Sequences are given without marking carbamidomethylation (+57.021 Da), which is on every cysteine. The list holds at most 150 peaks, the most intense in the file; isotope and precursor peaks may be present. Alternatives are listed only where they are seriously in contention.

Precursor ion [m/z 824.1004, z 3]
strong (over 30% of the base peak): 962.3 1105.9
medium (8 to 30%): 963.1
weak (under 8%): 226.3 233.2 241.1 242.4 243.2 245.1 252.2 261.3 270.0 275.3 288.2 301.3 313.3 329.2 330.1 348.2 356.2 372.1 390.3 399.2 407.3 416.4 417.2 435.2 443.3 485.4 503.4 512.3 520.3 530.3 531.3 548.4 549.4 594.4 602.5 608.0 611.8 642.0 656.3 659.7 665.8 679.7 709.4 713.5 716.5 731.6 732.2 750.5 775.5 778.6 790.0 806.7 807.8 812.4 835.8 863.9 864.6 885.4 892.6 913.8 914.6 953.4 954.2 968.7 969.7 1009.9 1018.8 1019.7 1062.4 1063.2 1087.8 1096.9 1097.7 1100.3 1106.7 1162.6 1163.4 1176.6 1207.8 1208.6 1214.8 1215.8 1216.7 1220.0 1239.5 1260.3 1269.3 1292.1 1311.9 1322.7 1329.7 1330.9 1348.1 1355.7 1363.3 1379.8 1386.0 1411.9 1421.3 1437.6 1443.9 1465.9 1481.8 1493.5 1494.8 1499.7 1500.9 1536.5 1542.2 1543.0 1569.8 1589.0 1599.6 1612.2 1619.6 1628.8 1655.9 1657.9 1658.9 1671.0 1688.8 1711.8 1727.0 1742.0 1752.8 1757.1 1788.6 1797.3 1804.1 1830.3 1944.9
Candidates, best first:
1) FLSSLPVGGIGLDFVHDNGYNLK[+8.0142] (prob. 45%)
2) FLSSLPVGGLGLDFVHDNGYNLK[+8.0142] (prob. 45%)
Neutral mass: 2469.279 Da
Assignments (top candidate):
530.3 b5-H2O
531.3 b5-H2O+i
548.4 b5
549.4 b5+i
642.0 y18^3
731.6 y21-H2O^3
863.9 y16^2
962.3 y18^2
1018.8 y19^2
1062.4 y20^2
1105.9 y21^2

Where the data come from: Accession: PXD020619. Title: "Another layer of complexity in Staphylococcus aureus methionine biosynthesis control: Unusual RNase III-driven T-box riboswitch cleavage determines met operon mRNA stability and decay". This one is from Staphylococcus aureus subsp. aureus str. Newman. The sample: strain: Newman; material: cells; medium: chemically defined medium without methionine; treatment: methionine addition after methionine deprivation; dose: 10 mM methionine. Peptides were produced with trypsin as the protease. The fragment scans are low resolution (about ±0.5 m/z).